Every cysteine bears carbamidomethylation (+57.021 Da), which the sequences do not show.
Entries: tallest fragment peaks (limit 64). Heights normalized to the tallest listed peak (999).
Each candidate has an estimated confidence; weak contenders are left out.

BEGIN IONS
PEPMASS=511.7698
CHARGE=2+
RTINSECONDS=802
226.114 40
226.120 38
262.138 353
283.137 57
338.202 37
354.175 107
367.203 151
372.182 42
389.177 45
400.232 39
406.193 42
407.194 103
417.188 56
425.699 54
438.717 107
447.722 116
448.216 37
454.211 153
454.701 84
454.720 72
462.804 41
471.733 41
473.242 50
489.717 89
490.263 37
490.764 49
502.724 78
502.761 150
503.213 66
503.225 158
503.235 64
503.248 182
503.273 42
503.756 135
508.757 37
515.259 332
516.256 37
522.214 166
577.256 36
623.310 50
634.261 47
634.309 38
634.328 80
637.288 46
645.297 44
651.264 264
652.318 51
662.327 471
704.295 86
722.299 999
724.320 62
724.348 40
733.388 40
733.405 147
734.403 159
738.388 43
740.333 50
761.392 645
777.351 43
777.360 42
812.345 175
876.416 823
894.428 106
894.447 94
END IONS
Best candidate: KRDDFVDK
Probability: 98%
PTMs: none
Theoretical neutral mass: 1021.5193 Da
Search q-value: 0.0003
Protein's organism: Candidatus Lokiarchaeum
Order not fixed by the main ion series: R2-D3
Fragment annotation: 262.138: y2; 400.232: b3; 438.717: b7++; 447.722: y7++; 490.263: y4-H2O; 502.761: prec-H2O++; 503.248: prec-NH3++; 515.259: b4; 623.310: y5; 634.328: a5; 645.297: b5-NH3; 662.327: b5; 733.405: a6; 761.392: b6; 876.416: b7; 894.428: y7

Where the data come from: The analysed material came from Candidatus Lokiarchaeum ossiferum. Conditions of this sample: material: formaldehyde-crosslinked cell lysate; treatment: anti-Lokiactin antibody pull-down; extract: immunoprecipitation, on-bead digest. Proteins were subjected to digestion with trypsin. Instrument used: timsTOF HT.